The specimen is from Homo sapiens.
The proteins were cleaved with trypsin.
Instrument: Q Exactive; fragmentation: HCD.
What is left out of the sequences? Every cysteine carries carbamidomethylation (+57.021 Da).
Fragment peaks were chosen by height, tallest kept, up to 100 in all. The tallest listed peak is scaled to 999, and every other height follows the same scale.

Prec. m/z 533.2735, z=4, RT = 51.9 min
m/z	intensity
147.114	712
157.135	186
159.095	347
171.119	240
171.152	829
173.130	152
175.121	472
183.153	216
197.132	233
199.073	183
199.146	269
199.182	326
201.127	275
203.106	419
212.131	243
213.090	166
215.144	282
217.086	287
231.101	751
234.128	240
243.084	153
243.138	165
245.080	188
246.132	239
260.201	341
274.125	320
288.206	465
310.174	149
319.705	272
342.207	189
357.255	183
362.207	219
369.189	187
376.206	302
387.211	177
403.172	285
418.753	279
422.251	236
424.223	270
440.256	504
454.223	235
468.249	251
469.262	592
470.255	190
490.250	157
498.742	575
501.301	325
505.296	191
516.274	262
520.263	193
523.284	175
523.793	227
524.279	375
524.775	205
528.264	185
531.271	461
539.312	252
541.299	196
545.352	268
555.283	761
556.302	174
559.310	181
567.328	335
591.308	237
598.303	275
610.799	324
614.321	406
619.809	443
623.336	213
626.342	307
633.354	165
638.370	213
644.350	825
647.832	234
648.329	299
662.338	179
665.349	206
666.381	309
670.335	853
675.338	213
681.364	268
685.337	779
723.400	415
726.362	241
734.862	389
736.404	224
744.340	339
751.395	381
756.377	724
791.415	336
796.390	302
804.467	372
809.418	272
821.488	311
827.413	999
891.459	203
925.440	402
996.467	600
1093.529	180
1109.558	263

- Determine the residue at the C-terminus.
  K, that is, lysine.

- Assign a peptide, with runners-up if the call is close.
  1. KCLELFTELAEDKENYK (very high, 99%)

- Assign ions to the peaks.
  y1 at 147.114 | y2 at 310.174 | b6-H2O²⁺ at 387.211 | internal CLE at 403.172 | y3 at 424.223 | y7-H2O²⁺ at 454.223 | y8²⁺ at 498.742 | b4 at 531.271 | y9²⁺ at 555.283 | y10-H2O²⁺ at 610.799 | y10²⁺ at 619.809 | b5-H2O at 626.342 | b5 at 644.350 | y11²⁺ at 670.335 | y5 at 681.364 | y12-H2O²⁺ at 734.862 | b6 at 791.415 | y6 at 796.390 | y7 at 925.440 | y8 at 996.467 | y9 at 1109.558

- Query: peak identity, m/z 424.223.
  At m/z 424.223 the ion is y3, which denotes the last 3 residues (NYK), charge 1+.

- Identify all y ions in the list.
  y1, y2, y3, y5, y6, y7, y8, y9, y10 and y11.

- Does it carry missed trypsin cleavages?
  After K1 and K13; 2 in total.

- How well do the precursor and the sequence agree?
  Taking 533.2660 as the calculated m/z, the error equals +14.0 ppm.